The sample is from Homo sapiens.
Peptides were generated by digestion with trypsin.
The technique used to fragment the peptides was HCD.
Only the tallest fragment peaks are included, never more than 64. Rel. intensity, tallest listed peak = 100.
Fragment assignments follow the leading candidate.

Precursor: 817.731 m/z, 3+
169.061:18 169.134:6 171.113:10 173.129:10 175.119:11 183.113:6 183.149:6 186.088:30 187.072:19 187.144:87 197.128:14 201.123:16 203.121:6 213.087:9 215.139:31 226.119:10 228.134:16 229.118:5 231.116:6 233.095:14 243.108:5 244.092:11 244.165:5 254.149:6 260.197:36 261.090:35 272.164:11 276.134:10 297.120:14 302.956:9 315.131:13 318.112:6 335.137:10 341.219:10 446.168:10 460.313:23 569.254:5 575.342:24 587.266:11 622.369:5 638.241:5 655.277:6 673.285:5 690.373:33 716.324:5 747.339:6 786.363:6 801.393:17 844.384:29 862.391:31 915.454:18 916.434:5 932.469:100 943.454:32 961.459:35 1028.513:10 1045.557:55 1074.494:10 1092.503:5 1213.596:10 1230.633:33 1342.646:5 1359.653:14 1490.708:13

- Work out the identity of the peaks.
  260.197 y2 +LK; 187.144 y3^2+ +I; 460.313 y4 +S; 575.342 y5 +D; 690.373 y6 +D; 932.469 y8 +NQ; 1045.557 y9 +L; 1230.633 y11 +GQ; 1490.708 y13 +ME; 215.139 b2 +TL; 272.164 b3 +G; 587.266 b6 +EGE; 862.391 b9 +FGA; 961.459 b10 +V; 1092.503 b11 +M; 801.393 y7-NH3; 915.454 y8-NH3; 1028.513 y9-NH3; 1213.596 y11-NH3; 1342.646 y12-NH3; 197.128 b2-H2O; 254.149 b3-H2O; 569.254 b6-H2O; 716.324 b7-H2O; 844.384 b9-H2O; 943.454 b10-H2O; 1074.494 b11-H2O; 244.165 a3; 169.061 internal GE-H2O; 171.113 internal LG; 173.129 internal SI-CO; 183.113 internal SI-H2O; 186.088 internal GQ; 187.072 internal GE; 201.123 internal SI; 203.121 internal VM-CO; 228.134 internal LN; 231.116 internal VM; 233.095 internal ME-CO; 243.108 internal NQ; 244.092 internal QD; 261.090 internal ME; 276.134 internal FGA; 297.120 internal EGQ-H2O; 315.131 internal EGQ; 318.112 internal MEG; 446.168 internal MEGQ

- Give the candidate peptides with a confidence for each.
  {"TLGEGEFGAVMEGQLNQDDSILK": "99%"}

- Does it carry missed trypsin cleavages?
  No, none.

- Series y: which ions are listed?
  y2, y3, y4, y5, y6, y8, y9, y11 and y13.